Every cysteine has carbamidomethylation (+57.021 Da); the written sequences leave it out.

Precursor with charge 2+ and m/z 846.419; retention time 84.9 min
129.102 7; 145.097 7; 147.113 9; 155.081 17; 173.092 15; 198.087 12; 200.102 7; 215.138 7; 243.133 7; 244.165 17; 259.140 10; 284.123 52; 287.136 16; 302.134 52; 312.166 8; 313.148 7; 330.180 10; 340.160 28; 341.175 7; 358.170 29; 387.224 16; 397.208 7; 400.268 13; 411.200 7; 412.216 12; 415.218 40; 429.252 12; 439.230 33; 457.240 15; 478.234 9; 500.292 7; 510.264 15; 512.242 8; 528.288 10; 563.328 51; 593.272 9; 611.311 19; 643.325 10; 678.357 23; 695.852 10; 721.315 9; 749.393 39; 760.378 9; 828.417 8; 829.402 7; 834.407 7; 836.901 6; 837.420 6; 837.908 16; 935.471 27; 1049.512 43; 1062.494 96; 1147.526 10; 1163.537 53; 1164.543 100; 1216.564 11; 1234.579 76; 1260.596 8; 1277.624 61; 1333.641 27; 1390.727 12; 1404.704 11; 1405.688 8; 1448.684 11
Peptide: ATEILDNWADYRPK, high, 99%
Modifications: none
Molecular formula: C76H114N20O24
Matched intensity: 52%
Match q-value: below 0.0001
Assignments:
129.102 7 "y1-H2O"; 145.097 7 "a2"; 147.113 9 "y1"; 155.081 17 "b2-H2O"; 173.092 15 "b2"; 198.087 12 "?"; 200.102 7 "?"; 215.138 7 "internal-EI-CO"; 243.133 7 "internal-EI"; 244.165 17 "y2"; 259.140 10 "?"; 284.123 52 "b3-H2O"; 287.136 16 "?"; 302.134 52 "b3"; 312.166 8 "?"; 313.148 7 "?"; 330.180 10 "?"; 340.160 28 "?"; 341.175 7 "?"; 358.170 29 "?"; 387.224 16 "a4"; 397.208 7 "b4-H2O"; 400.268 13 "y3"; 411.200 7 "?"; 412.216 12 "?"; 415.218 40 "b4"; 429.252 12 "?"; 439.230 33 "?"; 457.240 15 "?"; 478.234 9 "?"; 500.292 7 "?"; 510.264 15 "?"; 512.242 8 "?"; 528.288 10 "?"; 563.328 51 "y4"; 593.272 9 "?"; 611.311 19 "?"; 643.325 10 "b6"; 678.357 23 "y5"; 695.852 10 "y11^2+"; 721.315 9 "?"; 749.393 39 "y6"; 760.378 9 "y12^2+"; 828.417 8 "?"; 829.402 7 "?"; 834.407 7 "?"; 836.901 6 "?"; 837.420 6 "precursor-H2O^2+"; 837.908 16 "precursor-NH3^2+"; 935.471 27 "y7"; 1049.512 43 "y8"; 1062.494 96 "?"; 1147.526 10 "?"; 1163.537 53 "?"; 1164.543 100 "y9"; 1216.564 11 "?"; 1234.579 76 "?"; 1260.596 8 "y10-NH3"; 1277.624 61 "y10"; 1333.641 27 "?"; 1390.727 12 "?"; 1404.704 11 "?"; 1405.688 8 "?"; 1448.684 11 "b12"
Probably co-isolated: GTGAAVATPMLQDMAEK [z=2] - b4 287.136, b5 358.170, b6 457.240, y4 478.234, y6 721.315, y9 1062.494, y10 1163.537, y11 1234.579, y12 1333.641

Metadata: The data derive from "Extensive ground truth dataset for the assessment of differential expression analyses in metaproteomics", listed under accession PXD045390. A ground-truth metaproteomics dataset built to benchmark statistical methods for differential protein abundance. Six microbes were grown in biological quadruplicate under one or two conditions (temperature, light, medium, or closely related strains) and their peptides were mixed at defined ratios into three background matrices (mouse feces, sterile corn root, gnotobiotic mouse feces), giving 13 mixes of different complexity in quadruplicate; pure cultures were also measured. Enzyme: trypsin. MS instrument: Orbitrap Exploris 480 | fragmentation: HCD.